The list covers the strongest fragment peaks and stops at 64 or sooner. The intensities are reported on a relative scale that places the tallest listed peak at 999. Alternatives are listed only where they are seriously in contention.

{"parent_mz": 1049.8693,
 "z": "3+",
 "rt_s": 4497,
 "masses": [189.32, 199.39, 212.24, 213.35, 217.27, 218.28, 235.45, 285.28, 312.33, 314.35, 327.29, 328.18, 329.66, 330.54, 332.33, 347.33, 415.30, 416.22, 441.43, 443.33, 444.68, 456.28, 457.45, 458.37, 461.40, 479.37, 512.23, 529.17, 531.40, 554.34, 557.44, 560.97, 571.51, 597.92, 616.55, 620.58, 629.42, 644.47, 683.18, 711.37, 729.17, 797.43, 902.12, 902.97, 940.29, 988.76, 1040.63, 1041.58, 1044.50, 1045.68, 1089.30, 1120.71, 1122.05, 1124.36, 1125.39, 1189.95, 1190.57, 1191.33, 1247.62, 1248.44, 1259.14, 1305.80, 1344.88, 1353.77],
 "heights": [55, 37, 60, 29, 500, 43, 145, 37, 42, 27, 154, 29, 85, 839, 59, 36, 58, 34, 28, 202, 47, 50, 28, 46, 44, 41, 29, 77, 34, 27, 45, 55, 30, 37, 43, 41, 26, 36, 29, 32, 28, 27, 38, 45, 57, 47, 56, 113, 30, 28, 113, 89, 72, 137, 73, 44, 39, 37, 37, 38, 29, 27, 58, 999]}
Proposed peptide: SELLPNDMASLGTTALQ(+0.98)FHPAGPLQTPSPR (prob. 0.55); else SELLPNDMASLGTTALQFHPAGPLQTPSPR selected as M+1 (prob. 0.20); else SELLPNDMASLGTTALQFHPAGPLQ(+0.98)TPSPR (prob. 0.05)
Observed mass: 3146.586 Da
Annotated peaks for the first candidate: 217.27 [b_2], 312.33 [b_3-H2O], 330.54 [b_3], 443.33 [b_4], 456.28 [y_4], 557.44 [y_5], 1040.63 [b_10-H2O], 1041.58 [b_10-NH3], 1089.30 [y_21(2+)], 1120.71 [y_11], 1124.36 [y_22(2+)], 1247.62 [y_24(2+)]

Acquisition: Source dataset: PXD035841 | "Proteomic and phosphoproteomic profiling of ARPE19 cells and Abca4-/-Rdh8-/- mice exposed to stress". Organisms in this study: Homo sapiens and Mus musculus. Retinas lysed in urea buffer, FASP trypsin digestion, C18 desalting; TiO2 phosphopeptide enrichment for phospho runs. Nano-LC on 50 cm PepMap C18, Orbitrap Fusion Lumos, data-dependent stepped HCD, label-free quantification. The protease here was trypsin. MS instrument: Orbitrap Fusion Lumos | fragmentation: HCD. Fragment masses are of low resolution, good to about 0.5 m/z.